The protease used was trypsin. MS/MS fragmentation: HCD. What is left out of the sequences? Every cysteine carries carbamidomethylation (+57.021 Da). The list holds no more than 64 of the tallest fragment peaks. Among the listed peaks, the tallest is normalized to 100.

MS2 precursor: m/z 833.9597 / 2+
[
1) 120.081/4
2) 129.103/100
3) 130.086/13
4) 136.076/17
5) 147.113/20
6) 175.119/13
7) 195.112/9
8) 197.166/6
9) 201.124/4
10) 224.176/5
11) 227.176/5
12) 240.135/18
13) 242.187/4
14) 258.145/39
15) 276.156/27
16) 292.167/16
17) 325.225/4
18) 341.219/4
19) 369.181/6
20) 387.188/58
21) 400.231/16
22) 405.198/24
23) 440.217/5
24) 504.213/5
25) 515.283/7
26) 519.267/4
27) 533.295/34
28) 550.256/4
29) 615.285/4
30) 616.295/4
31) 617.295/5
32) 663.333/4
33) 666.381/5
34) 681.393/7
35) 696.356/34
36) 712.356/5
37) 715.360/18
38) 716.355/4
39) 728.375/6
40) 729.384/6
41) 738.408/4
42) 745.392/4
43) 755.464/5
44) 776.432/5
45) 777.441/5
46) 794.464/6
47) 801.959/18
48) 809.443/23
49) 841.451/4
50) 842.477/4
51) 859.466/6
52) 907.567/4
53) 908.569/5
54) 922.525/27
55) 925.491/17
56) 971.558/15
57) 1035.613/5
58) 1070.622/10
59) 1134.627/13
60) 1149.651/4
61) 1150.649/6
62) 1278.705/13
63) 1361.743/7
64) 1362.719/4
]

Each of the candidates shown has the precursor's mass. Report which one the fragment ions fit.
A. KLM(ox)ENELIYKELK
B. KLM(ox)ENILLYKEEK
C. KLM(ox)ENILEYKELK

Answer B: KLM(ox)ENILLYKEEK. b and y ion matches: 5 for A, 14 for B and 8 for C.

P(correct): 0.99
Interpreted peaks: 129.103 [y1-H2O]; 130.086 [y1-NH3]; 136.076 [immonium Y]; 147.113 [y1]; 224.176 [b2-H2O]; 227.176 [internal-IL]; 242.187 [b2]; 258.145 [y2-H2O]; 276.156 [y2]; 292.167 [internal-YK]; 325.225 [b3-CH4SO]; 341.219 [internal-NIL]; 387.188 [y3-H2O]; 405.198 [y3]; 504.213 [internal-LM(ox)EN]; 515.283 [y4-H2O]; 533.295 [y4]; 550.256 [internal-YKEE]; 615.285 [b5-NH3]; 681.393 [b6-CH4SO]; 696.356 [y5]; 745.392 [b6]; 801.959 [parent-CH4SO++]; 809.443 [y6]; 841.451 [b7-NH3]; 907.567 [b8-CH4SO]; 908.569 [b8-CH4SO isotope]; 922.525 [y7]; 971.558 [b8]; 1035.613 [y8]; 1070.622 [b9-CH4SO]; 1134.627 [b9]; 1149.651 [y9]; 1150.649 [y9 isotope]; 1278.705 [y10]